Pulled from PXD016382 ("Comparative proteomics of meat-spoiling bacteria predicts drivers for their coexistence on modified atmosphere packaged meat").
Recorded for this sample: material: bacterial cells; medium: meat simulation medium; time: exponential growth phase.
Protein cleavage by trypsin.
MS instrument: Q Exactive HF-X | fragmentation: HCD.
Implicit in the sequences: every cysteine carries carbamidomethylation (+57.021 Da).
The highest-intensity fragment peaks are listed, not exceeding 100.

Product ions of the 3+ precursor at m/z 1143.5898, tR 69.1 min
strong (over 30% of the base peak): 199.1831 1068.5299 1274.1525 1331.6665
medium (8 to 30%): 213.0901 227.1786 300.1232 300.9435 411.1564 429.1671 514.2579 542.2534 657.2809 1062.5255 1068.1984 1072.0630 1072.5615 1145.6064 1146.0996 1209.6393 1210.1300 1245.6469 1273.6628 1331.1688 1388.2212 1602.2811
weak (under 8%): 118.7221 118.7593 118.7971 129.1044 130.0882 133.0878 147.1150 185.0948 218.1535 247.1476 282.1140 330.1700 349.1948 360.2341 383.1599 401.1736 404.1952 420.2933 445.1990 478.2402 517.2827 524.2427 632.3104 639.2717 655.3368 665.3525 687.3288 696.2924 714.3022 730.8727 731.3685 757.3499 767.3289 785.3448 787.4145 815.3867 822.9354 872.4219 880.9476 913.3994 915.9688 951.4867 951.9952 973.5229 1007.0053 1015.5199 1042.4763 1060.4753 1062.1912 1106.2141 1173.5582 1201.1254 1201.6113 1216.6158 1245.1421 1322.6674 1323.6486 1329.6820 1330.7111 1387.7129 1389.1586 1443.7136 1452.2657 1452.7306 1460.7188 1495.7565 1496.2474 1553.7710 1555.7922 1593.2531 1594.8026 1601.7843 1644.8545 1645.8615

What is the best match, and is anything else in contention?
1. LIPDSELDGAQFIQAADALMLNEPLREEMAK (99%)

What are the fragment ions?
129.1044  y1-H2O
130.0882  y1-NH3
147.1150  y1
199.1831  a2
218.1535  y2
227.1786  b2
282.1140  int(PDS-H2O)
300.1232  int(PDS)
330.1700  int(SEL)
349.1948  y3
404.1952  int(GAQF)
429.1671  int(PDSE)
445.1990  int(DSEL)
478.2402  y4
517.2827  int(QFIQ)
542.2534  int(PDSEL)
655.3368  b6
657.2809  int(PDSELD)
665.3525  y11++
730.8727  y12++
731.3685  y12++ iso1
787.4145  y13++
822.9354  y14++
915.9688  y16++
951.4867  y17++
951.9952  y17++ iso1
973.5229  y8
1007.0053  y18-NH3++
1015.5199  y18++
1068.1984  y29+++
1068.5299  y29+++ iso1
1072.0630  y19++
1072.5615  y19++ iso1
1145.6064  y20++
1146.0996  y20++ iso1
1201.1254  y21-NH3++
1209.6393  y21++
1216.6158  y10
1245.1421  y22++
1245.6469  y22++ iso1
1273.6628  y23++
1322.6674  y24-NH3++
1329.6820  y11
1331.1688  y24++
1331.6665  y24++ iso1
1387.7129  y25++
1388.2212  y25++ iso1
1443.7136  y12-NH3
1460.7188  y12
1495.7565  y27++
1496.2474  y27++ iso1
1555.7922  y13-H2O
1601.7843  y29++
1602.2811  y29++ iso1
1644.8545  y14
1645.8615  y14 iso1